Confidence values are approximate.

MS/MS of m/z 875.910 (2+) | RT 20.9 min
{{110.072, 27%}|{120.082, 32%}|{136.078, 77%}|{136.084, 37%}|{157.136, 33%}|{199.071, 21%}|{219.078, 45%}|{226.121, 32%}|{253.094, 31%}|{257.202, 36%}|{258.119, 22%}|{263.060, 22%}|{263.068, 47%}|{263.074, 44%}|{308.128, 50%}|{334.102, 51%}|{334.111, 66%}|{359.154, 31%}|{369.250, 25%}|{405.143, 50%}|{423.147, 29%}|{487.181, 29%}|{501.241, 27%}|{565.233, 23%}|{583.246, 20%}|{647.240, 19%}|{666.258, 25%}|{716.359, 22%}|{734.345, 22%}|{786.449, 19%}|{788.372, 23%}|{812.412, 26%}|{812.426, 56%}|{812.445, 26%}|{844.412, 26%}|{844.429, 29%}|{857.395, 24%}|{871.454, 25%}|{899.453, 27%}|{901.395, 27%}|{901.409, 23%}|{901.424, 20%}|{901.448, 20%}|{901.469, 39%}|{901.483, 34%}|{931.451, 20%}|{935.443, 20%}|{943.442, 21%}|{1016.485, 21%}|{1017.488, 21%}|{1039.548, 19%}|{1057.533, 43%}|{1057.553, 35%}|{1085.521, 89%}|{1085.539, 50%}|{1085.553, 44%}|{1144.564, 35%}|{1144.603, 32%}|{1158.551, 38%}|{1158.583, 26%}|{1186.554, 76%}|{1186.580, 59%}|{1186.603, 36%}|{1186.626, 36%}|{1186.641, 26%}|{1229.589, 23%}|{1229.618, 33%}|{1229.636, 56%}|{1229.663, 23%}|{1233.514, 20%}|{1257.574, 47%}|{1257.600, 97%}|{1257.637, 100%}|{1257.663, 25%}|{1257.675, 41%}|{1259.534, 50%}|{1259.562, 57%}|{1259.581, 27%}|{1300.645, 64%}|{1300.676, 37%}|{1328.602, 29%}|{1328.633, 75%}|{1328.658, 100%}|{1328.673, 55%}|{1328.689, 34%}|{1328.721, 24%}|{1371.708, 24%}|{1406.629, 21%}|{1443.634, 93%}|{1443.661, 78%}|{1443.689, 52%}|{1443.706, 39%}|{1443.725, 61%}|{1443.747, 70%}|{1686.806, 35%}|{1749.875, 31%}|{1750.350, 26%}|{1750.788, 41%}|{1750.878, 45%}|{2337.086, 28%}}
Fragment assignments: 308.128 is y3 | 423.147 is y4 | 565.233 is y6 | 812.426 is b7 | 899.453 is b8 | 1085.539 is b9 | 1186.580 is b10 | 1257.637 is b11 | 1328.658 is b12 | 1443.689 is b13 | 359.154 is y4-CH4SO | 405.143 is y4-H2O | 157.136 is a2 | 1158.583 is a10 | 1229.636 is a11
What it could be:
* ALNEDLRSWTAADM[Oxidation]AA (prob. 0.90)
Molecular formula: C73H115N21O27S
Theoretical neutral mass: 1749.7992 Da
Bonds covered: 7 of 15
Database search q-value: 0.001
Precursor neutral mass: 1749.805 Da

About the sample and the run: Species: Homo sapiens. Which protease was used? None; the peptides were measured undigested. The spectra were recorded on TripleTOF 5600.